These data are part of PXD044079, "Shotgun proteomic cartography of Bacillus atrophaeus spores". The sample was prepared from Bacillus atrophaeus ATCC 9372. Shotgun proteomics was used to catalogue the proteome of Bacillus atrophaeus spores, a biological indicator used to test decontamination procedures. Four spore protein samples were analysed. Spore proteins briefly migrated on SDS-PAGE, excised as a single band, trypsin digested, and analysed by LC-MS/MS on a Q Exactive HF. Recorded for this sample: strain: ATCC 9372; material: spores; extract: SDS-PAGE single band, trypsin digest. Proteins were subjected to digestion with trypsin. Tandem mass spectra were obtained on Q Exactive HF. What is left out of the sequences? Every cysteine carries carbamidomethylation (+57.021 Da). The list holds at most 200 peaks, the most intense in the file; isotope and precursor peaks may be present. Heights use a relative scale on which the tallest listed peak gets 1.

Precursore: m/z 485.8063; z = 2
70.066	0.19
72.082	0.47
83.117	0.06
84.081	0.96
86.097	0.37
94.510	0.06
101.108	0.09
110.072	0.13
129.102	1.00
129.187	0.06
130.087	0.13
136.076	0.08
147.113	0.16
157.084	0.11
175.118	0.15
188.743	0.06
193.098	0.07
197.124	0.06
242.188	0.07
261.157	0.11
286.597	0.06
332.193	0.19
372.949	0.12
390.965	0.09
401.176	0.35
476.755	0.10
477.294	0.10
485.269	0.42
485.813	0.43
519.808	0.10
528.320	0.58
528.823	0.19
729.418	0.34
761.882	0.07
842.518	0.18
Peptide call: KLANVIAGGK [99%]
Modifications: none | Elemental formula: C43H79N13O12 | Monoisotopic mass: 969.5971 Da | Precursor error: +1.0 ppm | Share of listed intensity explained: 54% | Cleavages seen: 5 of 9 | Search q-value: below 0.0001 | Protein match: Enoyl-CoA hydratase/3-hydroxyacyl-CoA dehydrogenase (BATR1942_14340, A0ABM5M0Z0) | Organism: Bacillus atrophaeus | Order not fixed by the main ion series: A3-I6
Peak identities: 72.082 = immonium V, 84.081 = immonium K-NH3, 86.097 = immonium L/I, 101.108 = a_1, 129.102 = y_1-H2O, 130.087 = y_1-NH3, 147.113 = y_1, 242.188 = b_2, 261.157 = y_3, 332.193 = y_4, 477.294 = precursor-NH3^2+, 729.418 = y_8, 842.518 = y_9